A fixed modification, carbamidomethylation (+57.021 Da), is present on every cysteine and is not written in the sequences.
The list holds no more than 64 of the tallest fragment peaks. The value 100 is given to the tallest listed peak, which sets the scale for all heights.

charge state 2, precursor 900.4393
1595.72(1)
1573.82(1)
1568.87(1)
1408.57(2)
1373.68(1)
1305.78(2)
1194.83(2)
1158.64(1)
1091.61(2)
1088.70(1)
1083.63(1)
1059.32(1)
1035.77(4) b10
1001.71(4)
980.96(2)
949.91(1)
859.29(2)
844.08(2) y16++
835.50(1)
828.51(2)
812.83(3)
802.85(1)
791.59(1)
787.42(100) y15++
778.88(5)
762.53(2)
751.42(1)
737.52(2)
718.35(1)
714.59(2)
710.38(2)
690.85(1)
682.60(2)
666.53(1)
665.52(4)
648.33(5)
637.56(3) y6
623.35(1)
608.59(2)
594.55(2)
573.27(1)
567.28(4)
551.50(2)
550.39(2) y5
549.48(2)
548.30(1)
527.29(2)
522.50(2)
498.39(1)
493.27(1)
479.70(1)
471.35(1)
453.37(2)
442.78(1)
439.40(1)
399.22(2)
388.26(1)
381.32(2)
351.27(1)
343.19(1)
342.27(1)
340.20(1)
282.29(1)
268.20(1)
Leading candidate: LLPGPQENSVQSSACGR (very high, 99%)
Molecular formula: C73H122N24O27S | Theoretical neutral mass: 1798.8632 Da | Error: +0.5 ppm | Backbone bonds with an ion: 5 of 16 | Species: Homo sapiens | Residues whose order the peaks leave open: P3-V10, S13-R17

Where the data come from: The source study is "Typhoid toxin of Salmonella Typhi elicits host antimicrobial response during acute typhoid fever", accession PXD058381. Organism: Homo sapiens. Sample conditions: material: blood plasma, immunodepleted of 14 abundant proteins. The proteins underwent trypsin digestion. Instrument = LTQ Orbitrap Elite; fragmentation = CID. Fragment masses are of low resolution, good to about 0.5 m/z.